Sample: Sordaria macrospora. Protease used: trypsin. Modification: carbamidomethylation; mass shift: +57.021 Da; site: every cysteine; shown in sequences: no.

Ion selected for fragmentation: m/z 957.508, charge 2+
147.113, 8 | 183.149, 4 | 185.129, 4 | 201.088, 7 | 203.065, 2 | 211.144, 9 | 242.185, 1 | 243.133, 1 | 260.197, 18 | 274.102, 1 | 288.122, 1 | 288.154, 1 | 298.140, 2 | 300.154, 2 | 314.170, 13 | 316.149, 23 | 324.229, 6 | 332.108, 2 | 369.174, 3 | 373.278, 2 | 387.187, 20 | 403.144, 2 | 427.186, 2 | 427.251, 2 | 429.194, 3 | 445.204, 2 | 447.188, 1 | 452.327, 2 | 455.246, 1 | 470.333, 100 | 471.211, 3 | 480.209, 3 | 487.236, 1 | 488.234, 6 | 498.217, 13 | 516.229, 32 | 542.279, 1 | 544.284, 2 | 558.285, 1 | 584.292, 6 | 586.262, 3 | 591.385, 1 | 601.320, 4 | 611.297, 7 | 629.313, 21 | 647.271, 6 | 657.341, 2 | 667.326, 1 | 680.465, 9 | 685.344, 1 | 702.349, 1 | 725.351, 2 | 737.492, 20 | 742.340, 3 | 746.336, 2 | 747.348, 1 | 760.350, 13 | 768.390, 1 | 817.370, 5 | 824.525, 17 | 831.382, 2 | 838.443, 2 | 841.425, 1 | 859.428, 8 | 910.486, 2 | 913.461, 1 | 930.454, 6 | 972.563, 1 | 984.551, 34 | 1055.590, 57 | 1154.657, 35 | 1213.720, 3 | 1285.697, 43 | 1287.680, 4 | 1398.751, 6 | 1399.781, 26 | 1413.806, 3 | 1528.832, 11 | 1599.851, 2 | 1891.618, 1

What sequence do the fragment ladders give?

Converting the precursor at m/z 957.508 (2+) to neutral mass gives 1913.001 Da.

Beginning at water plus a proton (19.018), read the y ions from the C-terminus:
y1 147.113: +128.095 = K
y2 260.197: +113.084 = L/I
y3 373.278: +113.081 = L/I
y4 470.333: +97.055 = P
y6 680.465: +210.132 = possibly L/I + P (order not shown)
y7 737.492: +57.027 = G
y8 824.525: +87.033 = S
y9 984.551: +160.026 = C(+57.02)
y10 1055.590: +71.039 = A
y11 1154.657: +99.067 = V
y12 1285.697: +131.040 = M
From the last y ion up to MH+: 628.31 = an unresolved gap

b ladder (N-terminus first), start = proton (1.007):
b2 203.065: +202.058 = possibly A + M, or D + S (order not shown)
b3 316.149: +113.084 = L/I
b4 387.187: +71.038 = A
b5 516.229: +129.042 = E
b6 629.313: +113.084 = L/I
b7 760.350: +131.037 = M
b8 859.428: +99.078 = V
b9 930.454: +71.026 = A

What the steps support is [gap 202.058]LAELMVACSG[gap 210.132]PLLK; they leave the rest open. Any L could be I.

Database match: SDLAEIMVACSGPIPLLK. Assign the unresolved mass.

Gap 202.058 -> SD (202.059)
Gap 210.132 -> PI (210.137)
The peptide's calculated mass is 1913.000 Da.

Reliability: firm
Annotation:
147.113  y1+
183.149  int. PI-CO
185.129  int. LA
201.088  int. AE
203.065  b2+
211.144  int. PI
242.185  y2-H2O+
243.133  int. EI
260.197  y2+
288.154  a3+
298.140  b3-H2O+
300.154  int. DLA
314.170  int. LAE
316.149  b3+
324.229  int. IPL
369.174  b4-H2O+
373.278  y3+
387.187  b4+
427.251  int. LAEI
429.194  int. DLAE
470.333  y4+
488.234  a5+
498.217  b5-H2O+
516.229  b5+
601.320  a6+
611.297  b6-H2O+
629.313  b6+
680.465  y6+
737.492  y7+
742.340  b7-H2O+
760.350  b7+
824.525  y8+
859.428  b8+
930.454  b9+
984.551  y9+
1055.590  y10+
1154.657  y11+
1285.697  y12+